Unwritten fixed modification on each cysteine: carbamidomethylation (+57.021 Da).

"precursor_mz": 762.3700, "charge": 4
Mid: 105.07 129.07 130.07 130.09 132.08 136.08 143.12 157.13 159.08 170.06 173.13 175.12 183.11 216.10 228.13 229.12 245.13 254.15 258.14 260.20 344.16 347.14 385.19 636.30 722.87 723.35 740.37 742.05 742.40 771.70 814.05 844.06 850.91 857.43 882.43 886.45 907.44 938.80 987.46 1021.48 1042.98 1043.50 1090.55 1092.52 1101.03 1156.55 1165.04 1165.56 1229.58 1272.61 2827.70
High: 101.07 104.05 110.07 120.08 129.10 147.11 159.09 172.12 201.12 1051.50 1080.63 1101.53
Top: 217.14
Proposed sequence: MLSAVSQQVQCIQEALREHSNPNYDK with an M+1 precursor
Estimated probability: 90%
Next best: -
From protein: Cytoplasmic dynein 1 heavy chain 1 (DYNC1H1, Q14204)
Precursor neutral mass: 3045.451 Da (M+1 peak)
Marked peaks: 147.11 (y1) | 636.30 (y5) | 850.91 (y14++) | 987.46 (y16++) | 1051.50 (y17++) | 1101.03 (y18++) | 1272.61 (y21++) | 245.13 (b2) | 129.10 (y1-H2O) | 130.09 (y1-NH3) | 1042.98 (y17-NH3++) | 1092.52 (y18-NH3++) | 1156.55 (y19-NH3++) | 385.19 (b4-H2O) | 217.14 (a2) | 258.14 (internal-SAV) | 344.16 (internal-SQQ) | 101.07 (Q immonium) | 104.05 (M immonium) | 110.07 (H immonium) | 136.08 (Y immonium) | 1101.53 (y18++ 13C)

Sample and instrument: The biological material was derived from Homo sapiens. Conditions of this sample: material: cells; extract: HLA class I bound peptides (immunoprecipitation); fraction: SCX fraction 3. The experiment used HCD for fragmentation.